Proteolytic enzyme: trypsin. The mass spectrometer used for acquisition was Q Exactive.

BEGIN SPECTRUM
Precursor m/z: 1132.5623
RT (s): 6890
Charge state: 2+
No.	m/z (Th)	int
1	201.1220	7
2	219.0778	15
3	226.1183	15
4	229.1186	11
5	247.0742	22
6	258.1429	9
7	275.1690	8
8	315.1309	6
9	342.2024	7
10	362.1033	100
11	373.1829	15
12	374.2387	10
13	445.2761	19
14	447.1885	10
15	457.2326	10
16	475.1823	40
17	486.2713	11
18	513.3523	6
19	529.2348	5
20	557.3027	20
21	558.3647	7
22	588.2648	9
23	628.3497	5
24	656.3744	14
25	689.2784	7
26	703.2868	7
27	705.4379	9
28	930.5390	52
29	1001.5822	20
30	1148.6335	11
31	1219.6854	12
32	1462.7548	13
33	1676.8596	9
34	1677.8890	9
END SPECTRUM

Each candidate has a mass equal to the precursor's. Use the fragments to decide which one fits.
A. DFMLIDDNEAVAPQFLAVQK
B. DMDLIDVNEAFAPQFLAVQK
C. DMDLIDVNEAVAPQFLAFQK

B (DMDLIDVNEAFAPQFLAVQK). Ion types: b and y; matched: 7 for A, 16 for B and 10 for C.

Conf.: almost certain, 99%
What each peak is: 201.1220 int. DL-CO | 219.0778 a2 | 226.1183 int. PQ | 229.1186 int. DL | 247.0742 b2 | 258.1429 y2-NH3 | 275.1690 y2 | 315.1309 int. NEA | 342.2024 int. DLI | 362.1033 b3 | 373.1829 int. PQF | 374.2387 y3 | 445.2761 y4 | 447.1885 a4 | 475.1823 b4 | 486.2713 int. PQFL | 557.3027 int. PQFLA | 558.3647 y5 | 588.2648 b5 | 656.3744 int. PQFLAV | 703.2868 b6 | 705.4379 y6 | 930.5390 y8 | 1001.5822 y9 | 1148.6335 y10 | 1219.6854 y11 | 1462.7548 y13 | 1676.8596 y15